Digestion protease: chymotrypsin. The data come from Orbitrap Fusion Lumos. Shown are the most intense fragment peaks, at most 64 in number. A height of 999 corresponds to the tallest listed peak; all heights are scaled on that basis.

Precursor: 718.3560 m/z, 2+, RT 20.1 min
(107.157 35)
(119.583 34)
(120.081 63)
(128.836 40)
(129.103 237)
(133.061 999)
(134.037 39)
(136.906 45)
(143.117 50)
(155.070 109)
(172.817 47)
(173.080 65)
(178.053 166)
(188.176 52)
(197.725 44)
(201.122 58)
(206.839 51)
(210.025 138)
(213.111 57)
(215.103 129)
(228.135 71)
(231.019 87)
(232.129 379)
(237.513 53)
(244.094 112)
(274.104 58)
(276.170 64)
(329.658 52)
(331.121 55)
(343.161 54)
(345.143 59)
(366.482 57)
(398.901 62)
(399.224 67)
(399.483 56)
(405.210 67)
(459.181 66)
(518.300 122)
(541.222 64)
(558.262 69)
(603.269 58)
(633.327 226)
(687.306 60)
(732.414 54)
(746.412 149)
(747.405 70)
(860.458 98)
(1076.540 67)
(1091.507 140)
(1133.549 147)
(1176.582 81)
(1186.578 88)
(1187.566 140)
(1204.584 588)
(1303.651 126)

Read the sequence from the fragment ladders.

Precursor m/z = 718.3560, charge = 2+, neutral mass = 1434.697 Da.

b series | from N-terminus | start H+ (1.007):
b2 276.170: +275.163 = a gap that could be F + K
b3 405.210: +129.040 = E
b4 518.300: +113.090 = L/I
b5 633.327: +115.027 = D
b6 746.412: +113.085 = L/I
b7 860.458: +114.046 = N
b9 1076.540: +216.082 = a gap that could be D + T, or E + S
b10 1133.549: +57.009 = G
b11 1204.584: +71.035 = A
b12 1303.651: +99.067 = V
How far from the last b ion to MH+ minus water? 114.04 = N

From these steps alone: <gap 275.163>ELDLN<gap 216.082>GAVN. L = Leu or Ile.

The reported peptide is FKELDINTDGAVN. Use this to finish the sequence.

275.163 Da is FK, whose residues add up to 275.163.
216.082 Da is TD, whose residues add up to 216.075.
Whole peptide: calculated 1434.699 Da, measured 1434.697.

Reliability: near certain
Matched peaks: immonium F (120.081) | y1 (133.061) | y2-NH3 (215.103) | internal IN (228.135) | y2 (232.129) | internal DGA (244.094) | internal TDG (274.104) | b2 (276.170) | y4-NH3 (343.161) | internal TDGA (345.143) | b3 (405.210) | b4 (518.300) | y6-H2O (558.262) | b5 (633.327) | b6 (746.412) | b7 (860.458) | b9 (1076.540) | b10 (1133.549) | b11-H2O (1186.578) | b11-NH3 (1187.566) | b11 (1204.584) | b12 (1303.651)